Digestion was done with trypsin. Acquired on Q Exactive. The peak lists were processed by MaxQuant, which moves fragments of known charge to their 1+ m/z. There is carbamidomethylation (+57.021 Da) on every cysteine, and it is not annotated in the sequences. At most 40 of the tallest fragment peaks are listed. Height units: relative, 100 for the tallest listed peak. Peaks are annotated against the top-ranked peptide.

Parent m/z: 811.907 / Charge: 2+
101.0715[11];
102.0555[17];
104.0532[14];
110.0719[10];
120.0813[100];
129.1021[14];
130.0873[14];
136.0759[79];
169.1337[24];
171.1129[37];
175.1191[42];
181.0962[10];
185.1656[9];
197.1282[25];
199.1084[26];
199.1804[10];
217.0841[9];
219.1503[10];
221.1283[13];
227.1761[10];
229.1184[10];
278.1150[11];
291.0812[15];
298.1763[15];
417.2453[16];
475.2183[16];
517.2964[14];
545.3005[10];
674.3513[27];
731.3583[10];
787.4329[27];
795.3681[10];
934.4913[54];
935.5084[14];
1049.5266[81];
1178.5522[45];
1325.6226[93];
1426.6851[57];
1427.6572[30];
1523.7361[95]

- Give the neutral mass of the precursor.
  M = (m/z − 1.00728) × 2 = 1621.799 Da.

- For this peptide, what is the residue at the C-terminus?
  Arginine, R.

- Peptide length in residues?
  It contains 13 residues.

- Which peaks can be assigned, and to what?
  - y1 +R, 175.12
- y3 +LE, 417.25
- y4 +Q, 545.30
- y5 +E, 674.35
- y6 +L, 787.43
- y7 +F, 934.49
- y8 +D, 1049.53
- y10 +FE, 1325.62
- y11 +T, 1426.69
- y12 +P, 1523.74
- b2 +VP, 197.13
- b3 +T, 298.18
- a2, 169.13
- int PT-CO, 171.11
- int PT-H2O, 181.10
- int PT, 199.11
- int PTFE, 475.22
- imm(Q), 101.07
- imm(E), 102.06
- imm(F), 120.08

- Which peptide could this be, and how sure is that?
  VPTFEDFLEQLER
Probability: 0.99

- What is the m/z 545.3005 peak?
  The peak at m/z 545.3005 is the ion y4, which here means the last 4 residues (QLER), charge 1+.